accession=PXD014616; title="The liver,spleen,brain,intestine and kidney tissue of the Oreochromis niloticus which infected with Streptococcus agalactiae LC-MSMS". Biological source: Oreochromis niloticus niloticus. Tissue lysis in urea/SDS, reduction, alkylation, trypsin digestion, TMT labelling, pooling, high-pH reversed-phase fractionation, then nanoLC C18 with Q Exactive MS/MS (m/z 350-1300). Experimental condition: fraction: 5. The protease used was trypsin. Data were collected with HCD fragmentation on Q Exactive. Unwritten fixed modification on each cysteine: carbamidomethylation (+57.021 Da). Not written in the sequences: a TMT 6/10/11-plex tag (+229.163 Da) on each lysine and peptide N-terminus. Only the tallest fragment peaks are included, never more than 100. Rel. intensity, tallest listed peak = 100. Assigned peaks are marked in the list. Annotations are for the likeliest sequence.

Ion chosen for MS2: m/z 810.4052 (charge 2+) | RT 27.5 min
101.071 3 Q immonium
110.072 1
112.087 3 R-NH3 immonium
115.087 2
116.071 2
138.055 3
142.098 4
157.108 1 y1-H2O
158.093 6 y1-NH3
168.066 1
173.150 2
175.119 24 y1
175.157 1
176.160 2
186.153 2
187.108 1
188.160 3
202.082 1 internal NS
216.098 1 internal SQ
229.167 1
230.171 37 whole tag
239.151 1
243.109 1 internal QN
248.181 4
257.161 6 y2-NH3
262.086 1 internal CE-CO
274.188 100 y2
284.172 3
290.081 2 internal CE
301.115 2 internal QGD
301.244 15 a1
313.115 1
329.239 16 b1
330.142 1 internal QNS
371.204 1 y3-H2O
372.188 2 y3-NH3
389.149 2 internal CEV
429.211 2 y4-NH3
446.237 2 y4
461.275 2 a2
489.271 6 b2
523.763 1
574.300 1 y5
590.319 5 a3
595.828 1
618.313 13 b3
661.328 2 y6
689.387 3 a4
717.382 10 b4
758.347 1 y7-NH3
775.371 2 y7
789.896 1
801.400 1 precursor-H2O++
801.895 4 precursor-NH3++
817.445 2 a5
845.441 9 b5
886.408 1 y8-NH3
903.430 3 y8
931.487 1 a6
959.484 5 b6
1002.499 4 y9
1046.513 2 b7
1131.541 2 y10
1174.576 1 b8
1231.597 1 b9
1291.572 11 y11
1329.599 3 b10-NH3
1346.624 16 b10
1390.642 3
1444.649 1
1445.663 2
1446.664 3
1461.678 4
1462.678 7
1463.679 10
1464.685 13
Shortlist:
1. VCEVQNSQGDVR, secure, 99%
Modified residues: only the fixed ones | Molecular formula: C62[13C]4H111N20[15N]O24S | Theoretical neutral mass: 1618.7936 Da | Share of listed intensity explained: 81% | Bond coverage: 11 of 11 | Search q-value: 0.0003 | Source protein: ELAV-like protein (LOC100695900, I3J570) | Protein positions: 13-24 | Protein's organism: Oreochromis niloticus | Order taken from the database: none